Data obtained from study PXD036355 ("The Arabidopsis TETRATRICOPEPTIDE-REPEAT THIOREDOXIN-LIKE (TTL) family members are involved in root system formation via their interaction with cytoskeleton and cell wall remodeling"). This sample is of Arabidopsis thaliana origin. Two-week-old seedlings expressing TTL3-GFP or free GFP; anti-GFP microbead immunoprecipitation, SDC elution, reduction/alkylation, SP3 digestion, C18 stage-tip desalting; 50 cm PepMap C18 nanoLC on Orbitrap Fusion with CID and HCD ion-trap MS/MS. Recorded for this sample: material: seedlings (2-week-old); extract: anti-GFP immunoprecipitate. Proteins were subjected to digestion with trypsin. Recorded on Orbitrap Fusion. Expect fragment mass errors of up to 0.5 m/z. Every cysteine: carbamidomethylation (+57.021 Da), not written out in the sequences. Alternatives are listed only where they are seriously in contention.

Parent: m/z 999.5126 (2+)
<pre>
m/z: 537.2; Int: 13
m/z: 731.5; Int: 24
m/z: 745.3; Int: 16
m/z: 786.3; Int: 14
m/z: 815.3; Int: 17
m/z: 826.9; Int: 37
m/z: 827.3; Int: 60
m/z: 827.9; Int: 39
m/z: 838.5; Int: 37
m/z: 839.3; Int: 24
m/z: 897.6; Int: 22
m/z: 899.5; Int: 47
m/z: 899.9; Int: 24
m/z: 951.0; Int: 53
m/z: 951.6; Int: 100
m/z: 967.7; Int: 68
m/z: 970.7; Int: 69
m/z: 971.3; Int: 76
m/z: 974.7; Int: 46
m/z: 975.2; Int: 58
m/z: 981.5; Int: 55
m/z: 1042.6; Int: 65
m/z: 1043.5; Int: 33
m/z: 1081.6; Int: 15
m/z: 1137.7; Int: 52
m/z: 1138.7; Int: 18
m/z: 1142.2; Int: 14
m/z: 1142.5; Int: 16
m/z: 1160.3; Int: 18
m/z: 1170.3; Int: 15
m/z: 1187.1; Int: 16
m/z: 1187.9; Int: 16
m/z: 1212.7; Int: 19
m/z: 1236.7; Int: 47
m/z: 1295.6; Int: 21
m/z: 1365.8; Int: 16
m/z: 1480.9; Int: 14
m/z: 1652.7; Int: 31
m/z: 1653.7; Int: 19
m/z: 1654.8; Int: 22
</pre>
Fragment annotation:
537.2: y4
838.5: y7 +STL
1137.7: y10 +EAV
1236.7: y11 +V
1365.8: y12 +E
899.5: y16^2
1160.3: b11
731.5: y13-H2O^2
745.3: b7-NH3
1142.5: b11-H2O
839.3: y7 13C
1138.7: y10 13C
Match: SLGFNNEVEAVSTLDKFK (probable, 90%)
Mods: none
Monoisotopic mass: 1997.0106 Da
Mass error: +0.0 ppm
Share of listed intensity explained: 24%